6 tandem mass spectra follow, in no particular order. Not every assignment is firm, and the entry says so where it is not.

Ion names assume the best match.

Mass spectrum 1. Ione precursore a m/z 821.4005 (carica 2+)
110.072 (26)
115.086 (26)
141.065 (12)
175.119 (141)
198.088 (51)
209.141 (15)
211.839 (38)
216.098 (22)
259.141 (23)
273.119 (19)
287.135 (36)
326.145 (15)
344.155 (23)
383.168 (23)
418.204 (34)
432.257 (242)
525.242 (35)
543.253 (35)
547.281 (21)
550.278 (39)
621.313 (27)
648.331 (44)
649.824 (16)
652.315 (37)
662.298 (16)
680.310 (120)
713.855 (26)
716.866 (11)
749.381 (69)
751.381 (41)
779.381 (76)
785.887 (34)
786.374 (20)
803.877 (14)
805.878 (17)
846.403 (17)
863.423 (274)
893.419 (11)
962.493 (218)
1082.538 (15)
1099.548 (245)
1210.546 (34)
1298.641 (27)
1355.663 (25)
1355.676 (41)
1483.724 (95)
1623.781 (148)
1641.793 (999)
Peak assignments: nothing assigned
Proposed peptide: unknown
Measured neutral mass: 1640.786 Da

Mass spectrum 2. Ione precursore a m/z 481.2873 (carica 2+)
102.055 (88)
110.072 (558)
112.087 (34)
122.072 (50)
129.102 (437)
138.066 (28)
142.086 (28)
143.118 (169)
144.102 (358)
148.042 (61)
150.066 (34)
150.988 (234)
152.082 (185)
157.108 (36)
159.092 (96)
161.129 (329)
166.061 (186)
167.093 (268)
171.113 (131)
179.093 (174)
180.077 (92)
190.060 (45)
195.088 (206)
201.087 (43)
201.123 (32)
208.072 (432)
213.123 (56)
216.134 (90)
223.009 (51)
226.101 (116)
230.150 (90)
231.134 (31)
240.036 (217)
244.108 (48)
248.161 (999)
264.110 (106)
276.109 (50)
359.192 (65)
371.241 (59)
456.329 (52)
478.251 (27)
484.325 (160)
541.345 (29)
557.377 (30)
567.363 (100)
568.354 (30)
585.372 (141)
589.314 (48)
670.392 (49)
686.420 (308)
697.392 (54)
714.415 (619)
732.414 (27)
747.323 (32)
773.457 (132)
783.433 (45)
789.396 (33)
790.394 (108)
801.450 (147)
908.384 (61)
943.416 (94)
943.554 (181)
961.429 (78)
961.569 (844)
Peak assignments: nothing assigned
Proposed peptide: unidentified
Measured neutral mass: 960.560 Da

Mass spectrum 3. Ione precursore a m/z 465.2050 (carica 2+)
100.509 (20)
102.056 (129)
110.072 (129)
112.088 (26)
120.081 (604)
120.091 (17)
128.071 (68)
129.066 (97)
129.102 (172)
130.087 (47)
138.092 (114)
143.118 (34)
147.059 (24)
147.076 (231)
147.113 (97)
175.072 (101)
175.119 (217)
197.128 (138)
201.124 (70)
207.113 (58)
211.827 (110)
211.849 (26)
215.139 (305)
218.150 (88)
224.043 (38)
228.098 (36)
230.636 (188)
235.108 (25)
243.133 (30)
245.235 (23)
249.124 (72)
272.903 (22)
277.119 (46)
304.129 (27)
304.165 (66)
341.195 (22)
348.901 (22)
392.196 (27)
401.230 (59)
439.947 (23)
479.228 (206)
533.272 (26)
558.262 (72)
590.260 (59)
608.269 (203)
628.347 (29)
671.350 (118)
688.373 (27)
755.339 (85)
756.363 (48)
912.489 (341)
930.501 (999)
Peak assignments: 147.113 is y1, 218.150 is y2, 392.196 is y3, 479.228 is y4, 608.269 is y5, 755.339 is y6, 175.072 is b2, 129.102 is y1-H2O, 130.087 is y1-NH3, 201.124 is y2-NH3, 590.260 is y5-H2O, 304.129 is b3-H2O, 147.076 is a2, 102.056 is imm(E), 120.081 is imm(F)
Proposed peptide: SSFESC[+71.0371]AK, fairly high
Measured neutral mass: 928.395 Da

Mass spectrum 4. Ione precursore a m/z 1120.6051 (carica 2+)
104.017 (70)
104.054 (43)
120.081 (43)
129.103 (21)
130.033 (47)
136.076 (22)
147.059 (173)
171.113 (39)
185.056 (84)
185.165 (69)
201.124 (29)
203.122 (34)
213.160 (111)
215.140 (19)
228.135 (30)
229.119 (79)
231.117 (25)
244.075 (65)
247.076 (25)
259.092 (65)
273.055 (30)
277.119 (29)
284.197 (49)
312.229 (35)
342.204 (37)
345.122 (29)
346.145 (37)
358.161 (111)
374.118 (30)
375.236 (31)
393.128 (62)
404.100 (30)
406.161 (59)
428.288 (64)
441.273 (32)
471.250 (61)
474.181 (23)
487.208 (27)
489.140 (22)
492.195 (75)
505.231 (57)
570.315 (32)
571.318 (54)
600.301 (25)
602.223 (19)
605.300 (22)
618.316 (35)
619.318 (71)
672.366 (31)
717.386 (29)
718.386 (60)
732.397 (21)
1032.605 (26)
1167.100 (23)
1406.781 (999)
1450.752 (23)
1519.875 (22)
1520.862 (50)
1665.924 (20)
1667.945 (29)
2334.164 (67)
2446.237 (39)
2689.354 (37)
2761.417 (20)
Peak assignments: 428.288 is y4, 171.113 is b2, 284.197 is b3, 129.103 is y1-H2O, 201.124 is y2-NH3, 104.054 is imm(M)
Proposed peptide: VAILGGGDSAVDWALMLE[Methyl]PIAK, very low; else VAILGGGD[Methyl]SAVDWALMLEPIAK, very low; else VAILGGGDSAVD[Methyl]WALMLEPIAK, very low
The doubt is over which residue is modified.
Measured neutral mass: 2239.196 Da

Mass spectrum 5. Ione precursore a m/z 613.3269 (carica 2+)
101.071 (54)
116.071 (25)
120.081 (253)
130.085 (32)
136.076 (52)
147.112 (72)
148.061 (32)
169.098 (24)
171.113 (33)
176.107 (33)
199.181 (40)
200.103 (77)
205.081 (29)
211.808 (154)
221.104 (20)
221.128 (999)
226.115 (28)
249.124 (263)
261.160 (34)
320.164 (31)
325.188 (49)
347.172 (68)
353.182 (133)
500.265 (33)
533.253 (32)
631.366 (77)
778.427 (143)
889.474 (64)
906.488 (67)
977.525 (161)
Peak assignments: 147.112 is y1, 631.366 is y5, 778.427 is y6, 906.488 is y7, 977.525 is y8, 249.124 is b2, 320.164 is b3, 130.085 is y1-NH3, 500.265 is y4-H2O, 889.474 is y7-NH3, 221.128 is a2, 200.103 is internal-AQ, 261.160 is internal-FL, 347.172 is internal-FAQ, 101.071 is imm(Q), 120.081 is imm(F)
Proposed peptide: TFAQFLE[Methyl]EVK, low; else TFAQFLEE[Methyl]VK, low
The doubt is over which residue is modified.
Measured neutral mass: 1224.639 Da

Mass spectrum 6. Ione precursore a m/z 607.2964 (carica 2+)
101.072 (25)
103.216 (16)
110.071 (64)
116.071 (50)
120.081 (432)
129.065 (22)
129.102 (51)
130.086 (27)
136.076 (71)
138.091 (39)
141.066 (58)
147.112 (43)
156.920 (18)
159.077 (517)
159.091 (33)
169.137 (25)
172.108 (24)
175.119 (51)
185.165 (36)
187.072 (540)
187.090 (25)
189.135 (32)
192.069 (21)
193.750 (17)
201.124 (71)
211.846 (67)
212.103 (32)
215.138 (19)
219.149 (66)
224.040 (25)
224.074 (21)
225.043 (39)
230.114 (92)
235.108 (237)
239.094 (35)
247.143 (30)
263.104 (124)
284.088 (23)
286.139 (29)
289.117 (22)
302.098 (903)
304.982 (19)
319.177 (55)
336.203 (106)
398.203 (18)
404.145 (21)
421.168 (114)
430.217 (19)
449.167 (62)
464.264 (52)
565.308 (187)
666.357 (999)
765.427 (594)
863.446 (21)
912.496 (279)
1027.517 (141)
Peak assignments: 189.135 is y1, 336.203 is y2, 464.264 is y3, 565.308 is y4, 666.357 is y5, 765.427 is y6, 912.496 is y7, 1027.517 is y8, 187.072 is b2, 302.098 is b3, 449.167 is b4, 172.108 is y1-NH3, 319.177 is y2-NH3, 284.088 is b3-H2O, 159.077 is a2, 201.124 is internal-VT, 212.103 is internal-TQ-H2O, 219.149 is internal-FV-CO, 230.114 is internal-TQ, 235.108 is internal-DF-CO, 247.143 is internal-FV, 263.104 is internal-DF, 101.072 is imm(Q), 120.081 is imm(F)
Proposed peptide: DADFVTTQFR[Methyl], fairly high
Modified residues: methylation on R10 | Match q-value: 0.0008 | Measured neutral mass: 1212.578 Da

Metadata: Species of origin: Bacillus subtilis subsp. subtilis str. 168. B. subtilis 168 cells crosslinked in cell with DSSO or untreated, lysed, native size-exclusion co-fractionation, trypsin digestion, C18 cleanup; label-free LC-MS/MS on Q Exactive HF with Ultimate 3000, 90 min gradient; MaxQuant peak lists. Digest: trypsin.